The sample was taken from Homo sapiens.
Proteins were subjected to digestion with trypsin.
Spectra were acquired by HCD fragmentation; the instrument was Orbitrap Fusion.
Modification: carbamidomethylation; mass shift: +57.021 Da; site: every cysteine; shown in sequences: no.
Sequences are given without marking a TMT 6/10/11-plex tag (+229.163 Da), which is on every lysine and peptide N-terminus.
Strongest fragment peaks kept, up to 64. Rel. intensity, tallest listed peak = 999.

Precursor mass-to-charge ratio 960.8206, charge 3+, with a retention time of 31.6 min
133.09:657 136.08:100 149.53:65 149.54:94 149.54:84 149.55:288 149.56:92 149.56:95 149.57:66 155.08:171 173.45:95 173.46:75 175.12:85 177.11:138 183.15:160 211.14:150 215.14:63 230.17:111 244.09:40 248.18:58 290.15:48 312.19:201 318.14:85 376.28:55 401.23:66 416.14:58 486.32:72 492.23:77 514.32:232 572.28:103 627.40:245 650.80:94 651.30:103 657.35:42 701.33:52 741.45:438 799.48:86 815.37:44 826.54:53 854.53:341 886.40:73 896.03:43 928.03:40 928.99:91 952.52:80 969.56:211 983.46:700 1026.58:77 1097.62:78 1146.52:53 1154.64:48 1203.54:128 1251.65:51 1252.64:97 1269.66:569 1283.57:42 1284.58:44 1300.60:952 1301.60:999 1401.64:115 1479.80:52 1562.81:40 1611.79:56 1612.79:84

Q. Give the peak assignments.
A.
m/z 175.12: y1
m/z 572.28: y4
m/z 701.33: y5
m/z 815.37: y6
m/z 886.40: y7
m/z 983.46: y8
m/z 492.23: y8²⁺
m/z 1146.52: y9
m/z 1203.54: y10
m/z 1300.60: y11
m/z 650.80: y11²⁺
m/z 1401.64: y12
m/z 1611.79: y14
m/z 401.23: b2
m/z 514.32: b3
m/z 627.40: b4
m/z 741.45: b5
m/z 854.53: b6
m/z 969.56: b7
m/z 1026.58: b8
m/z 1097.62: b9
m/z 1154.64: b10
m/z 1269.66: b11
m/z 1479.80: b13
m/z 1283.57: y11-NH3
m/z 1251.65: b11-H2O
m/z 1252.64: b11-NH3
m/z 486.32: a3
m/z 826.54: a6
m/z 155.08: int. PG
m/z 183.15: int. PL-CO
m/z 211.14: int. PL
m/z 215.14: int. LT
m/z 244.09: int. NE
m/z 312.19: int. PLT
m/z 318.14: int. PGY
m/z 136.08: imm. Y
m/z 230.17: whole tag
m/z 651.30: y11²⁺ M+1
m/z 1284.58: y11-NH3 M+1
m/z 1301.60: y11 M+1
m/z 1612.79: y14 M+1

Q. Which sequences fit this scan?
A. GNILNLN[Deamidated]GAGDPLTPGYPANEYAYR
Chance of being right: 99%

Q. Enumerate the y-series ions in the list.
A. y1, y4, y5, y6, y7, y8, y9, y10, y11, y12 and y14.

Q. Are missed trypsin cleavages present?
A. Zero.

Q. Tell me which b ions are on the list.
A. b2, b3, b4, b5, b6, b7, b8, b9, b10, b11 and b13.